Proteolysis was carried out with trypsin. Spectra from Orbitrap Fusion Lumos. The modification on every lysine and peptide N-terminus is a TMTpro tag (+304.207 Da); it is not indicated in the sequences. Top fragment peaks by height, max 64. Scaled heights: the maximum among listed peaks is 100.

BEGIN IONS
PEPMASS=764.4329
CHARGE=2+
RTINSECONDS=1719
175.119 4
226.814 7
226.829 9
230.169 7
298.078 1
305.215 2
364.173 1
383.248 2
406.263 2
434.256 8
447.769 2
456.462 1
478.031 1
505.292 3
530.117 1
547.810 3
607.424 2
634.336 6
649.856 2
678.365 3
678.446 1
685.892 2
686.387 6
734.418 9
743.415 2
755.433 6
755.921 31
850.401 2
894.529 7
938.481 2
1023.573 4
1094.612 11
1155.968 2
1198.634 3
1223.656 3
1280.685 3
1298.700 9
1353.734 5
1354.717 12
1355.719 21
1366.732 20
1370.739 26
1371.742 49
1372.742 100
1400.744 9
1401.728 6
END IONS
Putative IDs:
  EAEESAKR, 0.99
Molecular formula: C52[13C]14H112N14[15N]4O22
Calculated monoisotopic mass: 1526.8550 Da
Error: -2.4 ppm
Explained intensity: 24%
Cleavages seen: 7 of 7
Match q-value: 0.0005
Observed mass: 1526.851 Da
Assignments:
y(1) 175.119
tag ion 305.215
y(4)++ 383.248
a(1) 406.263
b(1) 434.256
y(5)++ 447.769
b(2) 505.292
y(7)++ 547.810
y(2) 607.424
b(3) 634.336
parent-H2O++ 755.433
parent-NH3++ 755.921
b(5) 850.401
y(5) 894.529
y(6) 1023.573
y(7) 1094.612
b(7) 1353.734